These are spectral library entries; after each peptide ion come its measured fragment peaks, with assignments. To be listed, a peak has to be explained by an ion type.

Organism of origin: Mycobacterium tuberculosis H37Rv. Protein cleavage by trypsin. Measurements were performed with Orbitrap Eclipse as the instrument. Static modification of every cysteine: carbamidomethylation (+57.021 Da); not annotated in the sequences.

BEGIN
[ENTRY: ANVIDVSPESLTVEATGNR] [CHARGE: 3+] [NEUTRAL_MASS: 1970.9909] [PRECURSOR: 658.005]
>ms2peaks
175.12 / 43 = y1+
186.09 / 58 = b2+
285.16 / 58 = b3+
447.23 / 33 = y4+
518.27 / 68 = y5+
612.33 / 23 = b6+
637.33 / 46 = y12++
647.31 / 100 = y6+
746.38 / 61 = y7+
847.43 / 75 = y8+
960.51 / 23 = y9+
END
Estimated confidence: very high, 99%